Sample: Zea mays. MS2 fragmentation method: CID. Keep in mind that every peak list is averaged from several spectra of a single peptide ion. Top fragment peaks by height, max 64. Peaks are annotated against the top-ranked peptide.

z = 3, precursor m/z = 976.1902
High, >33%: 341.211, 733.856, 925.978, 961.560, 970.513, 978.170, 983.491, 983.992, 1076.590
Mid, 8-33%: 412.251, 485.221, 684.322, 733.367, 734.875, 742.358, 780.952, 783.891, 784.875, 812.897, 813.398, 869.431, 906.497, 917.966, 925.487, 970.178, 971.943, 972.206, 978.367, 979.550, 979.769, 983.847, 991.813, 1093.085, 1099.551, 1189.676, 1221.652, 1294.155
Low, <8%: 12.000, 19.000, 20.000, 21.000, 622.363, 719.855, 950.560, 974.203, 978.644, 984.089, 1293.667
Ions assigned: y3 (341.21), y4 (412.25), b5 (485.22), b12(2+) (684.32), b13(2+) (733.86), b7 (742.36), b15(2+) (812.90), b15(2+)+i (813.40), b16(2+) (869.43), y17(2+) (906.50), b17(2+) (925.98), y9 (961.56), parent-18(3+) (970.18), parent-17(3+) (970.51), b18(2+) (983.49), b18(2+)+i (983.99), y10 (1076.59), y20(2+) (1093.09), y11 (1189.68), y22(2+) (1221.65), b24(2+) (1293.67), b24(2+)+i (1294.16)
Candidate peptides:
- EGQAVEKPIYN(deam)HVTGLLDPPELIAPPK 90%
Modified residues: deamidation on N11 | Calculated mass: 2925.5488 Da | Order not fixed by the main ion series: E1-V5, E6-K7, P8-Y10, N11-H12, T14-G15, P19-I23, P25-K27